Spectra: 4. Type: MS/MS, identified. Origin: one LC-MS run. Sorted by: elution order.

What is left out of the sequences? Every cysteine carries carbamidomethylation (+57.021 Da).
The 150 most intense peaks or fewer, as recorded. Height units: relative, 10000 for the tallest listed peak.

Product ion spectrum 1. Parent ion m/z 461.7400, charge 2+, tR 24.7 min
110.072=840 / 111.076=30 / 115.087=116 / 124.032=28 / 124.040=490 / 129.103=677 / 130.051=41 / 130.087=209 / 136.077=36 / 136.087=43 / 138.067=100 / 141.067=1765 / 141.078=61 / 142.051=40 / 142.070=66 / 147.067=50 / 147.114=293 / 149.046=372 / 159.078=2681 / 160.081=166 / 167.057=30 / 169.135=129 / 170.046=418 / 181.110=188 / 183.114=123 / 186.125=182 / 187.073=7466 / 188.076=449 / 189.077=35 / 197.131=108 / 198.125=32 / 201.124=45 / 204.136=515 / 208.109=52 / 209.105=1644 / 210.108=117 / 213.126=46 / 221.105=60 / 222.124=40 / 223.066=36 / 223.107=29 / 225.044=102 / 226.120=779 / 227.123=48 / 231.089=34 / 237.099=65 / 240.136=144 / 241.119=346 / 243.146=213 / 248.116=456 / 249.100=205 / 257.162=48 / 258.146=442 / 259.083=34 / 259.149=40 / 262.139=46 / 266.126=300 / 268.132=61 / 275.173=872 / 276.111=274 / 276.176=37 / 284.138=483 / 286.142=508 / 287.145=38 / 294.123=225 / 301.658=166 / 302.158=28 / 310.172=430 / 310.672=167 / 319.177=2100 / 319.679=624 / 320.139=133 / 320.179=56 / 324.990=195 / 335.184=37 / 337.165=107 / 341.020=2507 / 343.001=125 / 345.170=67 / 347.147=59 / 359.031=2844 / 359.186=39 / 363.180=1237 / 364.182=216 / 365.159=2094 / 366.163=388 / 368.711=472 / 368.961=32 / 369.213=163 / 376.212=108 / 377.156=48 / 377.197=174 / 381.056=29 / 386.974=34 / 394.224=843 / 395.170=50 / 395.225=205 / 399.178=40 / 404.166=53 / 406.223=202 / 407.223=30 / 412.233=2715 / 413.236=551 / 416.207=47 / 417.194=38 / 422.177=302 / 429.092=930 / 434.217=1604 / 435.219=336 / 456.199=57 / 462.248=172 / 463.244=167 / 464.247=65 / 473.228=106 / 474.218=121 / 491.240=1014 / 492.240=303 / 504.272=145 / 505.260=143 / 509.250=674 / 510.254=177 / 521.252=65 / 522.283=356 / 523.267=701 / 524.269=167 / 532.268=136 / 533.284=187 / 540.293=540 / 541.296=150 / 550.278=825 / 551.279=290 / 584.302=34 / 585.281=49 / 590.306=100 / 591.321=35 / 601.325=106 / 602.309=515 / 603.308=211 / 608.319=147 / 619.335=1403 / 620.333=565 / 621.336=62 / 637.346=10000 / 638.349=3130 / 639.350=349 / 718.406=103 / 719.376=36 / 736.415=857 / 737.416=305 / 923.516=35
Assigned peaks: 637.346 [y6], 187.073 [b2], 638.349 [y6 13C], 412.233 [y4], 159.078 [a2], 319.177 [y6(2+)], 209.105 [internal HA], 434.217 [internal PQHA], 363.180 [internal PQH], 491.240 [internal PQHAG], 275.173 [y3], 736.415 [y7], 394.224 [y4-H2O], 110.072 [imm H], 226.120 [internal PQ], 523.267 [y5-NH3], 129.103 [y1-H2O], 319.679 [y6(2+) 13C], 413.236 [y4 13C], 540.293 [y5], 204.136 [y2], 286.142 [b3], 368.711 [y7(2+)], 188.076 [b2 13C], 258.146 [a3], 639.350 [y6 13C2], 435.219 [internal PQHA 13C], 737.416 [y7 13C], 492.240 [internal PQHAG 13C], 266.126 [internal QH], 147.114 [y1], 364.182 [internal PQH 13C], 130.087 [y1-NH3], 395.225 [y4-H2O 13C], 181.110 [internal HA-CO], 186.125 [y2-H2O], 462.248 [internal VPQH], 524.269 [y5-NH3 13C], 160.081 [a2 13C], 369.213 [y7(2+) 13C], 541.296 [y5 13C], 169.135 [internal VP-CO], 210.108 [internal HA 13C], 197.131 [internal VP], 337.165 [internal QHA], 268.132 [b3-H2O], 320.179 [y6(2+) 13C2], 227.123 [internal PQ 13C], 257.162 [y3-H2O], 262.139 [y5-NH3(2+)], 259.149 [a3 13C], 287.145 [b3 13C], 276.176 [y3 13C], 198.125 [internal PQ-CO], 111.076 [imm H 13C]
Leading candidate: GEVPQHAGK
Estimated probability: 0.90
Precursor mass error: -1.5 ppm

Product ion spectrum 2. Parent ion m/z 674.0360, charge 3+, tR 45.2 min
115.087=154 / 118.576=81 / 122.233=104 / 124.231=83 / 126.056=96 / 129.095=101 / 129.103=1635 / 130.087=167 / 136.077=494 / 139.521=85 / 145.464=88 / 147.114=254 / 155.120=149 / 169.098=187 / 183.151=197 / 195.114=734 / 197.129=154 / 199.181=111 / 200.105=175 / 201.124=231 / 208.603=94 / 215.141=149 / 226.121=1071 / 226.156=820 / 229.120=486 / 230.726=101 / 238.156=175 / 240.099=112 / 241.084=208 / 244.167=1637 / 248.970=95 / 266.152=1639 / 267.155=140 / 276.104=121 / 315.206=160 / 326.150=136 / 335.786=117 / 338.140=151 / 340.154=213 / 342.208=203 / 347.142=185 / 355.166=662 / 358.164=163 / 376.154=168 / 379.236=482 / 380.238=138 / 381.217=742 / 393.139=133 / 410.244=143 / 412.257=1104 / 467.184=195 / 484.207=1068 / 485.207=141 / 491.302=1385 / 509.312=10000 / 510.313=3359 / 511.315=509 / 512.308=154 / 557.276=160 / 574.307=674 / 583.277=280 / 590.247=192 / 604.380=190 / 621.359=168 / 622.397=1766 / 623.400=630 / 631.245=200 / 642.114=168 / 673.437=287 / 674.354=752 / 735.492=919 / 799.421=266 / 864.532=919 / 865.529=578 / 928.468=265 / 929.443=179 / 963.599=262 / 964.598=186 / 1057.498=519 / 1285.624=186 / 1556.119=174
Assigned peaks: 509.312 [y5], 510.313 [y5 13C], 622.397 [y6], 266.152 [internal PPA], 244.167 [y2], 129.103 [y1-H2O], 412.257 [y4], 226.121 [internal PQ], 484.207 [internal PQEE], 735.492 [y7], 864.532 [y8], 226.156 [y2-H2O], 195.114 [internal PP], 574.307 [b5], 355.166 [internal PQE], 623.400 [y6 13C], 865.529 [y8 13C], 1057.498 [b9], 511.315 [y5 13C2], 229.120 [internal EV], 379.236 [internal LPPA], 583.277 [internal PQEEV], 799.421 [b7], 928.468 [b8], 963.599 [y9], 147.114 [y1], 201.124 [internal EV-CO], 340.154 [internal EEV-H2O], 342.208 [internal VEL], 169.098 [internal PA], 1285.624 [b11], 964.598 [y9 13C], 347.142 [internal AQM(+15.99)], 200.105 [internal AQ], 130.087 [y1-NH3], 358.164 [internal EEV], 315.206 [y3], 557.276 [b5-NH3], 410.244 [b4-NH3], 485.207 [internal PQEE 13C], 267.155 [internal PPA 13C], 380.238 [internal LPPA 13C], 276.104 [internal QM(+15.99)]
Leading candidate: KVAQM(+15.99)PQEEVELLPPAPK
Estimated probability: 0.99
Precursor mass error: +7.5 ppm

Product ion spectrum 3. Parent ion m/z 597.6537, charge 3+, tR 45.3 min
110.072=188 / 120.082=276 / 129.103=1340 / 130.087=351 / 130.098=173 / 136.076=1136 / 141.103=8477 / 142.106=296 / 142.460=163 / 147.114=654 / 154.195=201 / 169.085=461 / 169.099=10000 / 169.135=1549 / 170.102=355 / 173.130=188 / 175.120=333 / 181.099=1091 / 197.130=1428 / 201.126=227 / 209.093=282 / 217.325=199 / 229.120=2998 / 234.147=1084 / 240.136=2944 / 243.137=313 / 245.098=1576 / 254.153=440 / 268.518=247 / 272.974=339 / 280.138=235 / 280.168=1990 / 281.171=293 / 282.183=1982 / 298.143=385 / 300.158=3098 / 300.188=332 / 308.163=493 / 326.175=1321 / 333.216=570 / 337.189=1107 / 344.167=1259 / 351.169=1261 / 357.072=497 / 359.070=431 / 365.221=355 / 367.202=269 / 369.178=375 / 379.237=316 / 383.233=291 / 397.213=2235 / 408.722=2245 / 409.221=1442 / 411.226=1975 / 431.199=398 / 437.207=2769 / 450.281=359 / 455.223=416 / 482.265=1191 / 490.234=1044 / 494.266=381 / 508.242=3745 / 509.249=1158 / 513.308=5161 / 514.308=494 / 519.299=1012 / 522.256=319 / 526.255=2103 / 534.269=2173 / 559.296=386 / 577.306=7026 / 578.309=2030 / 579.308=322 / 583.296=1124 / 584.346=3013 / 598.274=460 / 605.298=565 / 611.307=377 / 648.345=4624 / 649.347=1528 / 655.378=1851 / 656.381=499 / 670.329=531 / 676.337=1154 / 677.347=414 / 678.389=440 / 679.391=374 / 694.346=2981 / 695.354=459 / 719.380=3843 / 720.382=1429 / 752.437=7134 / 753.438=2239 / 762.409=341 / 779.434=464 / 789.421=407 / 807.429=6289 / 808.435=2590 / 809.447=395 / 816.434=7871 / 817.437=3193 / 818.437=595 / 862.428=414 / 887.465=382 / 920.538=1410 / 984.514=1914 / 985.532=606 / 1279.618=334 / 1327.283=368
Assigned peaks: 816.434 [y8], 752.437 [y8-CH4SO], 577.306 [y5], 807.429 [b8], 513.308 [y5-CH4SO], 648.345 [y6], 719.380 [y7], 508.242 [b5-H2O], 817.437 [y8 13C], 300.158 [internal VEA], 584.346 [y6-CH4SO], 694.346 [b7], 240.136 [internal APA], 437.207 [b4-H2O], 808.435 [b8 13C], 408.722 [y8(2+)], 753.438 [y8-CH4SO 13C], 397.213 [internal PVEA], 526.255 [b5], 578.309 [y5 13C], 282.183 [internal PAL], 984.514 [y10], 655.378 [y7-CH4SO], 649.347 [y6 13C], 409.221 [y8(2+) 13C], 720.382 [y7 13C], 129.103 [y1-H2O], 326.175 [b3], 344.167 [internal PM(+15.99)V], 509.249 [b5-H2O 13C], 676.337 [b7-H2O], 583.296 [internal PAAPM(+15.99)V], 337.189 [internal PAPA], 234.147 [y2], 147.114 [y1], 818.437 [y8 13C2], 333.216 [y3], 605.298 [b6-H2O], 656.381 [y7-CH4SO 13C], 514.308 [y5-CH4SO 13C], 308.163 [b3-H2O], 779.434 [a8], 695.354 [b7 13C], 789.421 [b8-H2O], 431.199 [internal PM(+15.99)VS], 559.296 [y5-H2O], 298.143 [internal EAP], 887.465 [y9], 494.266 [internal PVEAP], 369.178 [internal EAPA], 130.087 [y1-NH3], 579.308 [y5 13C2], 379.237 [internal PALP], 209.093 [b2-H2O]
Leading candidate: EPVEAPALPAPAAPM(+15.99)VSK
Estimated probability: 0.99
Precursor mass error: +6.1 ppm

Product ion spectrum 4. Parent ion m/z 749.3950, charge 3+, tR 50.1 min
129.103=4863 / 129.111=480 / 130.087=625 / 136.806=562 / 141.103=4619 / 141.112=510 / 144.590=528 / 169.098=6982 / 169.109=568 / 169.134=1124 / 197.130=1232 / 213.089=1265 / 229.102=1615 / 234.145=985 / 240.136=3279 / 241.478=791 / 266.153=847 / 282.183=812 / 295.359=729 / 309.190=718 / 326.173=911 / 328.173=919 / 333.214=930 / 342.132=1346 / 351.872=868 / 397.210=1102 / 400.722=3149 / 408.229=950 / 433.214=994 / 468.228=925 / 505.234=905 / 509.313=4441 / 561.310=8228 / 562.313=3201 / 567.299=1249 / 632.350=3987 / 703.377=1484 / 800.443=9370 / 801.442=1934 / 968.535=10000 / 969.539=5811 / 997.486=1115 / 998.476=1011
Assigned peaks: 968.535 [y10], 800.443 [y8], 561.310 [y5], 169.098 [internal AP], 969.539 [y10 13C], 129.103 [y1-H2O], 141.103 [internal AP-CO], 632.350 [y6], 240.136 [internal APA], 562.313 [y5 13C], 400.722 [y8(2+)], 801.442 [y8 13C], 229.102 [internal MP], 703.377 [y7], 342.132 [internal PDE], 213.089 [internal PD], 567.299 [internal PAAPMV], 197.130 [internal PV], 169.134 [internal PV-CO], 997.486 [b9], 397.210 [internal PVEA], 234.145 [y2], 408.229 [internal PAPAA], 333.214 [y3], 468.228 [internal PAAPM], 328.173 [internal PMV], 326.173 [internal EPV], 266.153 [internal PAP], 282.183 [internal PAL], 130.087 [y1-NH3]
Leading candidate: KMPDEPVEAPALPAPAAPMVSK
Estimated probability: 0.90
Precursor mass error: +6.5 ppm

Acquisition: Sample organism: Homo sapiens. Fragmentation technique: HCD.